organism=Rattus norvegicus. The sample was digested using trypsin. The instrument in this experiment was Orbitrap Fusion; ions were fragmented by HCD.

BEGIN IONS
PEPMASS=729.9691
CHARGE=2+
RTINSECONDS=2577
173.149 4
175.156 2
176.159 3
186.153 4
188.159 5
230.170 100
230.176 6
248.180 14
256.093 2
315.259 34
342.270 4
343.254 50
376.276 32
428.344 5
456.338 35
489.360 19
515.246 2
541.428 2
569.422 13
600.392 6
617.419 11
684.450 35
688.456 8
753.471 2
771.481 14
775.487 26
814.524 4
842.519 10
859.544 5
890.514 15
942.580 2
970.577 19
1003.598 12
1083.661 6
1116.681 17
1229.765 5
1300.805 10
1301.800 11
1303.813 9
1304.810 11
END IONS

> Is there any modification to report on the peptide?
Yes. To report: a TMT 6/10/11-plex tag on the N-terminus and a TMT 6/10/11-plex tag on K9.

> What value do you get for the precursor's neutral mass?
Mass (neutral) 1457.924 Da, computed as (m/z − 1.00728) × 2.

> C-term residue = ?
Lysine (K)

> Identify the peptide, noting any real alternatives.
(+229.16)-ILLDSAQLK(+229.16) (0.99)

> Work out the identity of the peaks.
intact tag (230.170); a1 (315.259); b1 (343.254); y1 (376.276); a2 (428.344); b2 (456.338); y2 (489.360); a3 (541.428); b3 (569.422); y3-NH3 (600.392); y3 (617.419); b4 (684.450); y4 (688.456); b5-H2O (753.471); b5 (771.481); y5 (775.487); a6 (814.524); b6 (842.519); y6 (890.514); a7 (942.580); b7 (970.577); y7 (1003.598); b8 (1083.661); y8 (1116.681)

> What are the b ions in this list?
b1, b2, b3, b4, b5, b6, b7 and b8.

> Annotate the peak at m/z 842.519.
The peak at m/z 842.519 is b6: the first 6 residues (ILLDSA), charge 1+.

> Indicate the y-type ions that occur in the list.
y1, y2, y3, y4, y5, y6, y7 and y8.